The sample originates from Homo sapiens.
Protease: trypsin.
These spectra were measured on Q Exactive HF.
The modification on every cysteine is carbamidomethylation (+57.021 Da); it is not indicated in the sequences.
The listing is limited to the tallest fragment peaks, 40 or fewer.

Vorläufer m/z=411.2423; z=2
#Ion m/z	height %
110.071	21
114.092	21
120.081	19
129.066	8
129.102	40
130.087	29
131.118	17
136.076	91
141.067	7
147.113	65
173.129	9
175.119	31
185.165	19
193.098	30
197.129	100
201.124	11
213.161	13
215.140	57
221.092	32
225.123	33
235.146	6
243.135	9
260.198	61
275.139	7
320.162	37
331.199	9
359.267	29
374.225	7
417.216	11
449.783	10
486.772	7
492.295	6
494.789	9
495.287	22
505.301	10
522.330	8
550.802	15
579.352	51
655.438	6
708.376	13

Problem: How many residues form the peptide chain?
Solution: The peptide has 7 residues.

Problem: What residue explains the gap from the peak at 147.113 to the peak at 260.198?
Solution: Spacing 113.085 -> leucine or isoleucine (L/I), residue mass 113.084.

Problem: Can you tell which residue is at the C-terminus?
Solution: Lysine [K].

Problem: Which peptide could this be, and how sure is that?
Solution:
  ELGYVLK (very strong, 99%)

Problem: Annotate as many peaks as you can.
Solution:
- y1, 147.113
- y2, 260.198
- y3, 359.267
- y4, 522.330
- y5, 579.352
- b2, 243.135
- y1-H2O, 129.102
- y1-NH3, 130.087
- y4-NH3, 505.301
- b2-H2O, 225.123
- a2, 215.140
- internal VL-CO, 185.165
- internal GY-CO, 193.098
- internal VL, 213.161
- internal GY, 221.092
- internal GYV, 320.162
- imm. Y, 136.076

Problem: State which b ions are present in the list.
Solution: b2.